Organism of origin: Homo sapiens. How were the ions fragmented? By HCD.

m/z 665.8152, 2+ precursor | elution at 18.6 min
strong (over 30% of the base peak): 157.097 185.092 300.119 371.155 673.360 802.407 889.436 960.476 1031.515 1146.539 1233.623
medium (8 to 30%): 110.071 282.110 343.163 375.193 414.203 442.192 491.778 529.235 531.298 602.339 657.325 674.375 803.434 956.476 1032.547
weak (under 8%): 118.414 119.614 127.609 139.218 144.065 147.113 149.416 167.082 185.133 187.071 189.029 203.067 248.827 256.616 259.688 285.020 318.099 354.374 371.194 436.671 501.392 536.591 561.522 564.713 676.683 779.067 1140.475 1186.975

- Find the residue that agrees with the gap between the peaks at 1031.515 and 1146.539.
  The gap comes to 115.024. The residue that fits is aspartate (D), residue mass 115.027.

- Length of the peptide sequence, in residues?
  14 amino acid residues.

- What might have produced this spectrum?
  - PSDAASEAARPATS [99%]

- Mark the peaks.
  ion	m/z
a2+	157.10
b2-H2O+	167.08
b2+	185.09
int DA	187.07
int SD	203.07
b3-H2O+	282.11
b3+	300.12
a4+	343.16
b4+	371.16
y4+	375.19
b5+	442.19
b6+	529.24
y5+	531.30
y7+	673.36
y8+	802.41
y9+	889.44
y10+	960.48
y11+	1031.52
y12+	1146.54

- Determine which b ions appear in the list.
  b2, b3, b4, b5 and b6.

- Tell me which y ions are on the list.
  y4, y5, y7, y8, y9, y10, y11 and y12.

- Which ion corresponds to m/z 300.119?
  The identity of the m/z 300.119 peak is b3+: the first 3 residues (PSD), charge 1+.

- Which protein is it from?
  Eukaryotic translation initiation factor 4 gamma 1 (EIF4G1, Q04637), residues 1105 to 1118.